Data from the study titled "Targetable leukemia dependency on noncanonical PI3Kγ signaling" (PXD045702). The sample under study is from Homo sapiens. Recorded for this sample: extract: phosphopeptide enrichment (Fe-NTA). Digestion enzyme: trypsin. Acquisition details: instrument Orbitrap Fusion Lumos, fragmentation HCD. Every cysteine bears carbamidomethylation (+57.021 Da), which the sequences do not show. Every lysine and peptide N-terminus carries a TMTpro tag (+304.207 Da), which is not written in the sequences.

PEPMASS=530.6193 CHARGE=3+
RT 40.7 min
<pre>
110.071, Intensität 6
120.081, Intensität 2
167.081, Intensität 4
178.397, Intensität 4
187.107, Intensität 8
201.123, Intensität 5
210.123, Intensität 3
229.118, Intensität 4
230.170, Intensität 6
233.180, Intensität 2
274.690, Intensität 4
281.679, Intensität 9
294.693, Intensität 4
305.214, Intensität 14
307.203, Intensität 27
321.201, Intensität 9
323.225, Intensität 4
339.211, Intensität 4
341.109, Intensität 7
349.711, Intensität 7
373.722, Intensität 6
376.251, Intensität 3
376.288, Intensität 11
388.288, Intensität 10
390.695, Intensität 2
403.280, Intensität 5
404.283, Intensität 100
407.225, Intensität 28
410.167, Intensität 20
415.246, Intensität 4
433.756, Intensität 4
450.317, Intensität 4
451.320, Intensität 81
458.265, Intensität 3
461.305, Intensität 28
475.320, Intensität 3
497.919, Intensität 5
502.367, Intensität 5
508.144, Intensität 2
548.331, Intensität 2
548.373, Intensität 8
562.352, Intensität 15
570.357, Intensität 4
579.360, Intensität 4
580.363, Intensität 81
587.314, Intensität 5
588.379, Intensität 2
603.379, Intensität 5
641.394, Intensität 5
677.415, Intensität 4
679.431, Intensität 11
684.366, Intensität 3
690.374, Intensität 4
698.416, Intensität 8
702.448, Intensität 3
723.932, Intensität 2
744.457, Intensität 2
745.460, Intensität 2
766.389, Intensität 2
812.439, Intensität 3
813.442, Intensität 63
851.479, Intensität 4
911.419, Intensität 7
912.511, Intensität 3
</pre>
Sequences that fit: {"VPS(+79.97)AGDVEK": "confident"}
Molecular formula: C54[13C]14H115N12[15N]4O24P
Theoretical neutral mass: 1588.8359 Da
Precursor error: +0.1 ppm
Explained intensity: 60%
Bonds covered: 5 of 8
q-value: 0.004
Protein match: Mitochondrial import receptor subunit TOM34 (TOMM34, Q15785)
Location: 184-192
Taxon: Homo sapiens
Measured neutral mass: 1588.836 Da
Fragment ions:
201.123: int VE-CO
229.118: int VE
281.679: y2-H2O(2+)
305.214: whole tag
376.288: a1
404.283: b1
451.320: y1
508.144: int PS(+79.97)AGD
562.352: y2-H2O
570.357: b3-H3PO4
580.363: y2
641.394: b4-H3PO4
679.431: y3
698.416: b5-H3PO4
813.442: b6-H3PO4
851.479: y5
911.419: b6
912.511: b7-H3PO4